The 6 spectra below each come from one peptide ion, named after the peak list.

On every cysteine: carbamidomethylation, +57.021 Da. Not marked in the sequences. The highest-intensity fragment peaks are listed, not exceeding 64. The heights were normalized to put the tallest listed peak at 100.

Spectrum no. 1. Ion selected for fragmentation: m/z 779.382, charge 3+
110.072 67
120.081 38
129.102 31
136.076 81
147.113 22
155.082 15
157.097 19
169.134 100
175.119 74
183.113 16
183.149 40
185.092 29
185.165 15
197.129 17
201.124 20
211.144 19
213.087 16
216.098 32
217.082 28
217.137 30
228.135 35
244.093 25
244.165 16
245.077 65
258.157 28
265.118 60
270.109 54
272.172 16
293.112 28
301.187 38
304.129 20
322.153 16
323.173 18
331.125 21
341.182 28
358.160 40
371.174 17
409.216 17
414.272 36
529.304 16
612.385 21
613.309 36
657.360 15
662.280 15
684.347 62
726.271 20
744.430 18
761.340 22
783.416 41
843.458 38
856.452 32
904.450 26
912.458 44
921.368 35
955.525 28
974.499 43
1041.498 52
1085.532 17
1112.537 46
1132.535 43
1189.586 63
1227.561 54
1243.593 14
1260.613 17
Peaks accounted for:
110.072 → H immonium
136.076 → Y immonium
175.119 → y1
217.082 → a2
245.077 → b2
272.172 → y2
358.160 → b3
612.385 → y5
856.452 → y7
955.525 → y8
Proposed sequence: DELLESHAGQYHVEDIVQPR at M+1 - 85%

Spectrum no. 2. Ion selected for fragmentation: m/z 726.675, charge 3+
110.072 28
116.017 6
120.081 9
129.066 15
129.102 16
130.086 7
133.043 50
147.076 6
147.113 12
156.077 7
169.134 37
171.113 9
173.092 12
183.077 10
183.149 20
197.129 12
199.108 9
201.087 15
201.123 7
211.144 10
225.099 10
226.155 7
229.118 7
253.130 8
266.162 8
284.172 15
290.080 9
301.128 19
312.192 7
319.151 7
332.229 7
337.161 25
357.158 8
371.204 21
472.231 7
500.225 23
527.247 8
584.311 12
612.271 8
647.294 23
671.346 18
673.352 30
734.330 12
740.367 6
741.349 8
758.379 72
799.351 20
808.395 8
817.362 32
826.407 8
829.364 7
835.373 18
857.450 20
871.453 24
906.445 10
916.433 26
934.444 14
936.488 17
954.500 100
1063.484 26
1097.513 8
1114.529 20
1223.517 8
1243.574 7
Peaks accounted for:
110.072 → H immonium
120.081 → F immonium
129.102 → y1-18
130.086 → y1-17
133.043 → C(cam) immonium
147.113 → y1
169.134 → internal-PV-28
183.077 → b2-17
197.129 → internal-PV
201.123 → internal-TV
225.099 → internal-SH
229.118 → internal-VE
266.162 → y2-18
284.172 → y2
290.080 → internal-EC
301.128 → internal-HY
319.151 → b3-18
337.161 → b3
357.158 → internal-CPV
371.204 → y3
472.231 → a4
500.225 → b4
584.311 → y5
647.294 → b5
671.346 → y6
734.330 → b6
740.367 → y7-18
741.349 → y7-17
758.379 → y7
817.362 → b7-18
835.373 → b7
857.450 → y8
906.445 → a8
916.433 → b8-18
934.444 → b8
936.488 → y9-18
954.500 → y9
1063.484 → b9
1097.513 → y10-17
1114.529 → y10
1223.517 → b10
1243.574 → y11
Proposed sequence: AQHYFSTVECPVSSNVSHK at M+1 - 99%

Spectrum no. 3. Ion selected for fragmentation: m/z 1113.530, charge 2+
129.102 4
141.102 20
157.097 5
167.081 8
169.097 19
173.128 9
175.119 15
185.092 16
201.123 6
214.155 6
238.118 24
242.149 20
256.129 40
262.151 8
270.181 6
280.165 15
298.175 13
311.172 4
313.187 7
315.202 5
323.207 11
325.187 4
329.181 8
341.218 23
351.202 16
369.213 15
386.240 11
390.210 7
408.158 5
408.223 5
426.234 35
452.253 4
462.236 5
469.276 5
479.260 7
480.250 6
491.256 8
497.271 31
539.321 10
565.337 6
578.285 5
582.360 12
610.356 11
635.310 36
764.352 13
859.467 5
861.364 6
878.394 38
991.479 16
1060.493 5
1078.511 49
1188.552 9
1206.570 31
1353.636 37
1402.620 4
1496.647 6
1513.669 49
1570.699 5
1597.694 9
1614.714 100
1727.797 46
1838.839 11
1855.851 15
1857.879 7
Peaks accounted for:
141.102 → a2
157.097 → internal-PS-28
167.081 → internal-PS-18
169.097 → b2
173.128 → internal-SI-28
175.119 → y1
185.092 → internal-PS
201.123 → internal-SI
214.155 → internal-IQ-28
238.118 → b3-18
242.149 → internal-IQ
256.129 → b3
262.151 → y2
280.165 → internal-PSI-18
298.175 → internal-PSI
311.172 → internal-SIQ-18
329.181 → internal-SIQ
341.218 → a4
351.202 → b4-18
369.213 → b4
390.210 → y3
426.234 → internal-PSIQ
469.276 → a5
479.260 → b5-18
480.250 → b5-17
491.256 → y4
497.271 → b5
539.321 → internal-PSIQI
578.285 → y5
582.360 → a6
610.356 → b6
635.310 → y6
764.352 → y7
861.364 → y8-17
878.394 → y8
991.479 → y9
1060.493 → y10-18
1078.511 → y10
1188.552 → y11-18
1206.570 → y11
1353.636 → y12
1496.647 → y13-17
1513.669 → y13
1597.694 → y14-17
1614.714 → y14
1727.797 → y15
1838.839 → y16-17
1855.851 → y16
Proposed sequence: APSIQITCFQSINEGSTQSR at M+2 - 90%

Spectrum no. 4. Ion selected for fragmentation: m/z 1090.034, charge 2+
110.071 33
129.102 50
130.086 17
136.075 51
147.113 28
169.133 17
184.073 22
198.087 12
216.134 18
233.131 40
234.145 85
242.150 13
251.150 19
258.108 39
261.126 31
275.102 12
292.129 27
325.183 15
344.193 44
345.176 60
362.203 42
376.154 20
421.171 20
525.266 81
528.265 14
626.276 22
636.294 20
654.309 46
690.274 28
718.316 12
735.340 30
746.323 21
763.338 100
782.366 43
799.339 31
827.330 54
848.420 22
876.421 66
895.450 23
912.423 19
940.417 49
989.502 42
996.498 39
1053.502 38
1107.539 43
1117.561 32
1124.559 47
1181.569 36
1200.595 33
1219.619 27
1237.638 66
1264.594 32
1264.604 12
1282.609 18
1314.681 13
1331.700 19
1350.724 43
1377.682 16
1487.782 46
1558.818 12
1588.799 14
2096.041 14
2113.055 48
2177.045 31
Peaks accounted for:
110.071 → H immonium
129.102 → y1-18
130.086 → y1-17
136.075 → Y immonium
147.113 → y1
216.134 → y2-18
233.131 → a2
234.145 → y2
242.150 → internal-IQ
251.150 → internal-HL
258.108 → internal-QE
261.126 → b2
292.129 → internal-YQ
344.193 → y3-18
345.176 → y3-17
362.203 → y3
376.154 → b3
421.171 → internal-QEY
525.266 → y4
626.276 → b6-64
636.294 → y5-18
654.309 → y5
690.274 → b6
763.338 → b7-64
782.366 → y6
799.339 → a7
827.330 → b7
876.421 → b8-64
895.450 → y7
912.423 → a8
940.417 → b8
989.502 → b9-64
996.498 → y8
1053.502 → b9
1107.539 → y9-17
1117.561 → b10-64
1124.559 → y9
1181.569 → b10
1219.619 → y10-18
1237.638 → y10
1264.604 → b11-18
1282.609 → b11
1331.700 → b12-64
1350.724 → y11
1377.682 → b12-18
1487.782 → y12
1558.818 → y13
1588.799 → b14-64
2177.045 → prec
Proposed sequence: M[Oxidation]LDENAHLIQTIQEYQSK at M+2 - 99%

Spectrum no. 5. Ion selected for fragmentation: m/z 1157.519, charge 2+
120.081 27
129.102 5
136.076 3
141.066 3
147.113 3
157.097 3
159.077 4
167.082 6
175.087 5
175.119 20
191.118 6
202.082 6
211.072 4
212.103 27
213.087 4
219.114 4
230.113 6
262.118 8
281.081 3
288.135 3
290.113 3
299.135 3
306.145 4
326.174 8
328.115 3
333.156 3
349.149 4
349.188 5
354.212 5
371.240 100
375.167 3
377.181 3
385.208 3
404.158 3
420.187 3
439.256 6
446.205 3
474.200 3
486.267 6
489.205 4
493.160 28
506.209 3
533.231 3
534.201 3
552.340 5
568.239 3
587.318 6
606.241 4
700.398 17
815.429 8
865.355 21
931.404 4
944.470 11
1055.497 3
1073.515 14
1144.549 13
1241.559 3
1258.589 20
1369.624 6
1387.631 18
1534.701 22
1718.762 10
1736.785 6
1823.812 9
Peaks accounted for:
120.081 → F immonium
141.066 → b2-18
159.077 → b2
175.119 → y1
191.118 → internal-AF-28
202.082 → internal-NS
212.103 → b3-18
213.087 → internal-DP
219.114 → internal-AF
230.113 → b3
262.118 → internal-FN
288.135 → internal-SAF-18
290.113 → internal-SW[Oxidation]
306.145 → internal-SAF
333.156 → internal-AFN
349.149 → internal-FNS
349.188 → a4
354.212 → y3-17
371.240 → y3
377.181 → b4
404.158 → internal-NSW[Oxidation]
420.187 → internal-SAFN
474.200 → b5-17
486.267 → y4
587.318 → y5
700.398 → y6
815.429 → y7
944.470 → y8
1055.497 → y9-18
1073.515 → y9
1144.549 → y10
1241.559 → y11-17
1258.589 → y11
1369.624 → y12-18
1387.631 → y12
1534.701 → y13
1718.762 → y14-18
1736.785 → y14
1823.812 → y15
Proposed sequence: ASAFNSW[Oxidation]FENAEEDLTDPVR - 90%

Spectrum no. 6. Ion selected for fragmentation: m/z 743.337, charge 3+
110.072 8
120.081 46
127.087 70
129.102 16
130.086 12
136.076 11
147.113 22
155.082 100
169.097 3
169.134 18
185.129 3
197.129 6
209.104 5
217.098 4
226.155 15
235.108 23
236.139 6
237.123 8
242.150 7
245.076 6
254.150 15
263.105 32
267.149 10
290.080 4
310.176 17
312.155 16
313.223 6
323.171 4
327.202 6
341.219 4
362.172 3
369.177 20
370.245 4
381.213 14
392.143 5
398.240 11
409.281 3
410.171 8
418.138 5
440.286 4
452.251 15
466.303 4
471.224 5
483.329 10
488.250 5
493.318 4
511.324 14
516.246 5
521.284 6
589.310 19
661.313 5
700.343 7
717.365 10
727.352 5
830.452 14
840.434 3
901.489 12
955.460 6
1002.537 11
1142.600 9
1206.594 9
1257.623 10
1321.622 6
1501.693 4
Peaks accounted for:
110.072 → H immonium
120.081 → F immonium
127.087 → a2
129.102 → y1-18
130.086 → y1-17
136.076 → Y immonium
147.113 → y1
155.082 → b2
169.134 → internal-PV-28
185.129 → internal-AL
197.129 → internal-PV
209.104 → internal-HA
226.155 → a3
235.108 → internal-AY
236.139 → b3-18
242.150 → internal-LQ
245.076 → internal-DE
254.150 → b3
263.105 → internal-DF
310.176 → y2
312.155 → internal-PVD
362.172 → internal-VDF
369.177 → b4
381.213 → y3
392.143 → internal-FDE
410.171 → internal-DFF
452.251 → y4
488.250 → a5
516.246 → b5
589.310 → y5
661.313 → y12^2+
700.343 → y6-17
717.365 → y6
830.452 → y7
901.489 → y8
1002.537 → y9
1142.600 → y11-64
1206.594 → y11
1257.623 → y12-64
1321.622 → y12
1501.693 → y14-64
Proposed sequence: GPVDFFDEN[Deamidated]GM[Oxidation]TALQHAAYK - 99%

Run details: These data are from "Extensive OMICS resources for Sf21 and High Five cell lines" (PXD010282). The study covers Spodoptera frugiperda and Trichoplusia ni. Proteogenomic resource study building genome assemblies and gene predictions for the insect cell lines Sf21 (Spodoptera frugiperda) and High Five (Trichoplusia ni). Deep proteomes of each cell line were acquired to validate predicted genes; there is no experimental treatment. The proteins were cleaved with trypsin. These are deconvoluted peaks, so an ion of higher charge, the precursor included, can appear at its 1+ m/z.